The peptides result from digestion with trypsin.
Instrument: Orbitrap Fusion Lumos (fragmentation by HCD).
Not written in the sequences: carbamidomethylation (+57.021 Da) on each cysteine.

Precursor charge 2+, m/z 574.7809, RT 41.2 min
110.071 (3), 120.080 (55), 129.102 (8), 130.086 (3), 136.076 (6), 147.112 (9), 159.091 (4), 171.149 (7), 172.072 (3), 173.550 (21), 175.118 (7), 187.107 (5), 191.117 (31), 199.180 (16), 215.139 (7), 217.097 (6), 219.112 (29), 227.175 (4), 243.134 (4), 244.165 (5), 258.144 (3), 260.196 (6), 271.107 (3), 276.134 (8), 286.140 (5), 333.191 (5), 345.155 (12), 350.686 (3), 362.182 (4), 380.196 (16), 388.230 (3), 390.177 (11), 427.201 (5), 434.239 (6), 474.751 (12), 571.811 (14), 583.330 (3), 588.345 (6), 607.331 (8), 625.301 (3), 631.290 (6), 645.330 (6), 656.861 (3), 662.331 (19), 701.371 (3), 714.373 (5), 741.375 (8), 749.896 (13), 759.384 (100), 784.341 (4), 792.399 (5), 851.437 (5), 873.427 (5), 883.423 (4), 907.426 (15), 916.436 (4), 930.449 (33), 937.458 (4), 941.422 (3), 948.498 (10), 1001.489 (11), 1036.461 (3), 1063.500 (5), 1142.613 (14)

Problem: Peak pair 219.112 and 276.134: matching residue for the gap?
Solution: gap=57.022; residue=glycine (G); residue mass=57.021

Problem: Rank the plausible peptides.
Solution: FAGNPPMTWK
Match confidence: 0.99

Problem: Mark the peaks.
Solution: 147.112 is y1, 333.191 is y2, 434.239 is y3, 662.331 is y5, 759.384 is y6, 380.196 is y6 2+, 873.427 is y7, 930.449 is y8, 1001.489 is y9, 219.112 is b2, 276.134 is b3, 390.177 is b4, 129.102 is y1-H2O, 130.086 is y1-NH3, 741.375 is y6-H2O, 191.117 is a2, 362.182 is a4, 172.072 is internal GN, 427.201 is internal PPMT, 120.080 is immonium F, 159.091 is immonium W

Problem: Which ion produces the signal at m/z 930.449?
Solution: The signal at m/z 930.449 is annotated y8: the last 8 residues (GNPPMTWK), charge 1+.

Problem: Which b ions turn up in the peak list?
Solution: b2, b3 and b4.

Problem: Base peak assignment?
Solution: It is y6 at m/z 759.384: the last 6 residues (PPMTWK), charge 1+.

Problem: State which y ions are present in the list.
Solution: y1, y2, y3, y5, y6, y7, y8 and y9.